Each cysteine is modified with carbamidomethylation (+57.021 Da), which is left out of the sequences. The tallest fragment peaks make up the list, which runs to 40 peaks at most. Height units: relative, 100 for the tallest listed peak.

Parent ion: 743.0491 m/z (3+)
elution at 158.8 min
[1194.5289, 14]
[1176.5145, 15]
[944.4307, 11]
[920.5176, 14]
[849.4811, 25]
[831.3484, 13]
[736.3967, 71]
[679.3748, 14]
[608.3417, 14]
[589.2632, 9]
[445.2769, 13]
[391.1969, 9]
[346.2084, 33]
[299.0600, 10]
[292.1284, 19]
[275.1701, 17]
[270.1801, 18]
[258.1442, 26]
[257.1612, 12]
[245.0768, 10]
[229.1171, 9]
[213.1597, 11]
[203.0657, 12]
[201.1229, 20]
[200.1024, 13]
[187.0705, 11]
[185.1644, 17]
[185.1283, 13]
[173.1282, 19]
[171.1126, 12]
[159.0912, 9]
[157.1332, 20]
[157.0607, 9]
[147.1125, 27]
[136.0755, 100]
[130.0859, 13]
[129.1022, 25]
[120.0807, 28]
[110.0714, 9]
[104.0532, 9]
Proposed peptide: SDDELDRLYSIALGAYVAQK, 0.99
Mods: none; Backbone bonds with an ion: 13 of 19; Order taken from the database: S1-D2, D3-R7, Y9-S10
Peak annotations: y1-H2O 129.1022, y1-NH3 130.0859, immonium Y 136.0755, y1 147.1125, int. IA-CO 157.1332, int. LG 171.1126, int. SI-CO 173.1282, int. IA 185.1283, int. AQ 200.1024, int. SI 201.1229, b2 203.0657, int. LD 229.1171, int. DE 245.0768, y2-H2O 257.1612, y2-NH3 258.1442, y2 275.1701, int. GAY 292.1284, y3 346.2084, int. GAYV 391.1969, y4 445.2769, y5 608.3417, y6 679.3748, y7 736.3967, b7 831.3484, y8 849.4811, y9 920.5176, b8 944.4307, b10-H2O 1176.5145, b10 1194.5289

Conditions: Enzyme used for proteolysis: trypsin. Measured on Q Exactive (HCD).